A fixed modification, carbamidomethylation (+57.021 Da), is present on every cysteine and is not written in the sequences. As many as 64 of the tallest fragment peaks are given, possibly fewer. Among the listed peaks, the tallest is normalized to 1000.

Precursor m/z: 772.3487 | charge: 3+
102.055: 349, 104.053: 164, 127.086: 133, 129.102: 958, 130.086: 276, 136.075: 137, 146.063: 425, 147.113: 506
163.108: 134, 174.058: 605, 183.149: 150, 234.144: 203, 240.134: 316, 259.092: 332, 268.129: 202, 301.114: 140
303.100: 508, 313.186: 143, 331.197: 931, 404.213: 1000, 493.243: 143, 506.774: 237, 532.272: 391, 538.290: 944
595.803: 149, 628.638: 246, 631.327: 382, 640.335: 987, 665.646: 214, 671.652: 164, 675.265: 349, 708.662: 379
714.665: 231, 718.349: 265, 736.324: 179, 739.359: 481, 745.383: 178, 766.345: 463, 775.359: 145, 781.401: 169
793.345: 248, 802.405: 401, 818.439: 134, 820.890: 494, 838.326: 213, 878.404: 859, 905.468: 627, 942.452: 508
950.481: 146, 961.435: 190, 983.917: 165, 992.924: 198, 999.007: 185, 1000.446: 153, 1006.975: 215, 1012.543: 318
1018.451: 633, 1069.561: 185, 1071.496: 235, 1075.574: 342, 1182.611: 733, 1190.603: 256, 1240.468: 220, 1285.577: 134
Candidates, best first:
  [Acetyl]-MEEKDYSEADGLSERTTPSK [almost certain, 99%]
Modifications: acetylation on the N-terminus
Elemental formula: C95H151N25O40S
Calculated mass: 2314.0271 Da
Backbone bonds with an ion: 14 of 19
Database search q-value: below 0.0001
Protein: Band 4.1-like protein 1 (EPB41L1, Q9H4G0)
Residues: 63-82
Precursor neutral mass: 2314.024 Da
Order not fixed by the main ion series: S7-E8, G11-L12, E14-T17
Assignments: [(102.055, "imm(E)"), (104.053, "imm(M)"), (129.102, "y1-H2O"), (130.086, "y1-NH3"), (136.075, "imm(Y)"), (146.063, "a1"), (147.113, "y1"), (174.058, "b1"), (234.144, "y2"), (259.092, "int(EE)"), (303.100, "b2"), (313.186, "y3-H2O"), (331.197, "y3"), (538.290, "y10^2"), (595.803, "y11^2"), (628.638, "y17^3"), (631.327, "y12^2"), (671.652, "y18^3"), (675.265, "b5"), (714.665, "y19^3"), (739.359, "y14^2"), (766.345, "p-H2O^3"), (818.439, "y7"), (820.890, "y15^2"), (838.326, "b6"), (878.404, "y16^2"), (905.468, "y8"), (942.452, "y17^2"), (983.917, "b17-H2O^2"), (992.924, "b17^2"), (1006.975, "y18^2"), (1071.496, "y19^2"), (1075.574, "y10"), (1190.603, "y11"), (1240.468, "b10")]

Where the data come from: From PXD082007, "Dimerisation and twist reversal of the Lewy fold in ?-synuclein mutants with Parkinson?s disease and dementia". Sample source (organism): Homo sapiens. The sample: material: brain; extract: sarkosyl-insoluble fraction; clinical group: Parkinson's disease; method: label-free LC-MS/MS, Q Exactive Plus. Digestion was done with trypsin. Fragmentation: HCD.